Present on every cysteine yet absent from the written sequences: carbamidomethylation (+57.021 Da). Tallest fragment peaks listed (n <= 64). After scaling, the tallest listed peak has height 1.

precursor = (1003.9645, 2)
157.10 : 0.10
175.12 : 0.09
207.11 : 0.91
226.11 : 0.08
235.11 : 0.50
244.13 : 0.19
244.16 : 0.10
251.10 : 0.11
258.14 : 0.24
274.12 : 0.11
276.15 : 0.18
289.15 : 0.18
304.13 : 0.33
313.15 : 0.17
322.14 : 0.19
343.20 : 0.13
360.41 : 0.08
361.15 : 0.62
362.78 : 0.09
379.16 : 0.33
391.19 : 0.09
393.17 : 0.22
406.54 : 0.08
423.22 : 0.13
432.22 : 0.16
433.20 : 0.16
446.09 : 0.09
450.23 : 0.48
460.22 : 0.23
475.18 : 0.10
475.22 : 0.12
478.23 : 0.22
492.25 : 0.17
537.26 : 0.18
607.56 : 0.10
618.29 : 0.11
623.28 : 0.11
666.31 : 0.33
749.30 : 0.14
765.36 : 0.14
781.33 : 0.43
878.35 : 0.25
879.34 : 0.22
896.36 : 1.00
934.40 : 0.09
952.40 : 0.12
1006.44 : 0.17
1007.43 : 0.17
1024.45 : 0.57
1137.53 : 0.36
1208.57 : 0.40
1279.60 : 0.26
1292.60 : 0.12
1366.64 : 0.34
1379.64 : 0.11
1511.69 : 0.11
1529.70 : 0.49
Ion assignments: y2 +EK at 276.15; y3 +F at 423.22; y4 +N at 537.26; y5 +E at 666.31; y6 +D at 781.33; y7 +N(deam) at 896.36; y8 +K at 1024.45; y9 +I at 1137.53; y10 +A at 1208.57; y11 +A at 1279.60; y12 +S at 1366.64; y13 +Y at 1529.70; y13^2 at 765.36; b2 +SF at 235.11; b3 +S at 322.14; b4 +G at 379.16; b5 +V at 478.23; y2-H2O at 258.14; y7-H2O at 878.35; y7-NH3 at 879.34; y8-H2O at 1006.44; y8-NH3 at 1007.43; y13-H2O at 1511.69; b3-H2O at 304.13; b4-H2O at 361.15; b5-H2O at 460.22; b6-H2O at 623.28; a2 at 207.11; a5 at 450.23; int GV at 157.10; int KN(deam) at 244.13; int YS at 251.10; int SAAI at 343.20; int FSGV at 391.19; int YSAA at 393.17
Best match: SFSGVYSAAIKN(deam)DENFEK
Certainty: 98%
PTMs: deamidation on N12; Precursor mass error: -6.2 ppm; Explained intensity: 81%; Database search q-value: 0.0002; Residues whose order the peaks leave open: S1-F2, E17-K18

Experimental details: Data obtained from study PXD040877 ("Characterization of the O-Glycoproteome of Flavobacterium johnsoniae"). The sample was sourced from Flavobacterium johnsoniae UW101. Recorded for this sample: strain: UW101; material: soluble fraction; extract: SDS-PAGE gel bands, trypsin digest. Cleaved with trypsin. Note that the instrument was Orbitrap Fusion Lumos.